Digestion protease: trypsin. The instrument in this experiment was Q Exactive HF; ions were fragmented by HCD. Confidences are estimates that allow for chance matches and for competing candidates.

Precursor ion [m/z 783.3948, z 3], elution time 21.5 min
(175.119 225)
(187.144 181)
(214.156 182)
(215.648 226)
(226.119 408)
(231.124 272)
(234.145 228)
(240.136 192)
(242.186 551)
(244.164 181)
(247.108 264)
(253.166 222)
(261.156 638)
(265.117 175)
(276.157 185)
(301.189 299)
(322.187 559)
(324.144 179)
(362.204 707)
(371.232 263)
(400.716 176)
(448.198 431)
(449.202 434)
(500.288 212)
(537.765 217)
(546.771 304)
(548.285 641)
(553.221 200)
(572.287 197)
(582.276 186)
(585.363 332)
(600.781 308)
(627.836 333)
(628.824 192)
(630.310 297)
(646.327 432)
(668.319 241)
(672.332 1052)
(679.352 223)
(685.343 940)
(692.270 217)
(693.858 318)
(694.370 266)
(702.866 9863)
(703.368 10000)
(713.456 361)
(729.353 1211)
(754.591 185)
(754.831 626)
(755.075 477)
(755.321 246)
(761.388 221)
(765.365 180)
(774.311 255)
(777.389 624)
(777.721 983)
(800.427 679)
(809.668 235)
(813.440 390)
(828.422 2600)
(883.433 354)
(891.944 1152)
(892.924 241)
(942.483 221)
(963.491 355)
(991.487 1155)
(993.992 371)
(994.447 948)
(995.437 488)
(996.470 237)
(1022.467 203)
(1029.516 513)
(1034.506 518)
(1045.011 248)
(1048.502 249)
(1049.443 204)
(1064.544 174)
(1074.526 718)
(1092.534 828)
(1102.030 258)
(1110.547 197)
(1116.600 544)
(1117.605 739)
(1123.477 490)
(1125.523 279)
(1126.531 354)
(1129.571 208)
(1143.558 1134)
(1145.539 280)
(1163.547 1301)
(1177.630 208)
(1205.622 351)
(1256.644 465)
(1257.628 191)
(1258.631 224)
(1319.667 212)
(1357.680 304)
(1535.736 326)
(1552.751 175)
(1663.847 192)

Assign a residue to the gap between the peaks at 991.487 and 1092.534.
The difference is 101.047, which corresponds to threonine (T), residue mass 101.048.

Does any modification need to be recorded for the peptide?
Nope.

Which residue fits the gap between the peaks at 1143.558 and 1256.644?
That is a gap of 113.086, so it matches leucine or isoleucine (L/I) (residue mass 113.084).

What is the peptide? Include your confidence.
LRTEGDGVYTLNSEKHWTNK
Est. probability: 0.99
Runners-up: none in contention

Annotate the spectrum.
y2+ 261.156, y3+ 362.204, y4+ 548.285, y5+ 685.343, y6+ 813.440, y7+ 942.483, y8+ 1029.516, y9+ 1143.558, y9++ 572.287, y10+ 1256.644, y10++ 628.824, y11+ 1357.680, y11++ 679.352, b4+ 500.288, b6+ 672.332, b7+ 729.353, b8+ 828.422, b9+ 991.487, b10+ 1092.534, b10++ 546.771, b11+ 1205.622, b12+ 1319.667, b14+ 1535.736, b15+ 1663.847, b17++ 993.992, y5-NH3+ 668.319, y9-NH3+ 1126.531, b2-NH3+ 253.166, b10-H2O+ 1074.526, b10-H2O++ 537.765, b16-H2O++ 891.944, a8+ 800.427, a9+ 963.491, a10+ 1064.544, a11+ 1177.630, prec-H2O+++ 777.389, prec-NH3+++ 777.721

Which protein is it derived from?
Haptoglobin (A0A452S2W8, Ursus americanus), residues 57 to 76; it is shared, with other genes numbering 1.

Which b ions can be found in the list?
b4, b6, b7, b8, b9, b10, b11, b12, b14, b15 and b17.

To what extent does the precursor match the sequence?
The theoretical m/z is 783.3925, which gives an error of +2.9 ppm.